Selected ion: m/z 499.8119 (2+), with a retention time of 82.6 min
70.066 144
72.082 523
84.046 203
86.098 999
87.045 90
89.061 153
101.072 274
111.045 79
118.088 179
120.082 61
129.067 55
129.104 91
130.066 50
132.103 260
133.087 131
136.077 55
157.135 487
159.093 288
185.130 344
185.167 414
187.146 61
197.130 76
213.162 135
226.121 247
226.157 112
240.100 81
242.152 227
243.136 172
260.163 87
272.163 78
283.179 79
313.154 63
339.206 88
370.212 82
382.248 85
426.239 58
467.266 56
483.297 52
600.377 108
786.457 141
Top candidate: VLWTGPKVV, fairly confident
Chemical formula: C49H79N11O11
Mass error: +13.2 ppm
Intensity explained: 46%
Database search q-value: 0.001
Protein's organism: Homo sapiens
Stretches of unproven order: V1-L2, T4-V8
Peak identities: immonium P (70.066), immonium V (72.082), immonium L/I (86.098), y(1) (118.088), immonium W (159.093), a(2) (185.167), b(2) (213.162), PK internal (226.157), GPK internal (283.179), GPKV internal (382.248), y(6) (600.377), y(7) (786.457)

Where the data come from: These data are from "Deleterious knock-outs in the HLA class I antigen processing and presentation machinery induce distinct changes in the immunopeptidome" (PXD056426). This one is from Homo sapiens. Recorded for this sample: strain: HAP1; material: cultured cells; extract: HLA class I immunopeptides (W6/32 immunoprecipitation). Peptides analyzed as is, no protease digest. Tandem mass spectra were obtained on Q Exactive HF by means of HCD fragmentation.